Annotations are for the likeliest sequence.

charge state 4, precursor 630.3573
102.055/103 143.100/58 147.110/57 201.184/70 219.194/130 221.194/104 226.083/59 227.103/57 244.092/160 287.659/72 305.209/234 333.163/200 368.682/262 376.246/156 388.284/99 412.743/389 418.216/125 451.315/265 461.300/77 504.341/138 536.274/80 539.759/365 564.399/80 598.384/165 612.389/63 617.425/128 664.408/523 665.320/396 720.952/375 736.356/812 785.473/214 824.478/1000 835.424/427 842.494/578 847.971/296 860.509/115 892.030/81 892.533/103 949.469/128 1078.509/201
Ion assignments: {"451.315": "y1 +K[iTRAQ8plex]", "598.384": "y2 +F", "824.478": "y4 +PE", "412.743": "y4++", "664.408": "y6++ +AK[iTRAQ8plex]", "720.952": "y7++ +L", "785.473": "y8++ +E", "842.494": "y9++ +N", "892.030": "y10++ +V", "376.246": "b1 +[iTRAQ8plex]-A", "536.274": "b2 +C[Carbamidomethyl]", "665.320": "b3 +E", "736.356": "b4 +A", "835.424": "b5 +V", "949.469": "b6 +N", "1078.509": "b7 +E", "847.971": "b10++ +LAK[iTRAQ8plex]", "226.083": "int(NE-H2O)", "227.103": "int(PE)", "244.092": "int(NE)", "504.341": "int(AK[iTRAQ8plex])", "617.425": "int(LAK[iTRAQ8plex])", "102.055": "imm E", "305.209": "tag ion", "892.533": "y10++ isotope"}
Candidate: [iTRAQ8plex]-AC[Carbamidomethyl]EAVNELAK[iTRAQ8plex]PEFK[iTRAQ8plex]
ID confidence: 0.99
Intensity explained: 79%
Cleavages seen: 11 of 13
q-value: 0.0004
Residues whose order the peaks leave open: A9-K10, P11-E12

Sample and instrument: Sample: Phaeodactylum tricornutum. Sample conditions: material: cells. Enzyme used for proteolysis: trypsin. Instrument used: LTQ Orbitrap Velos.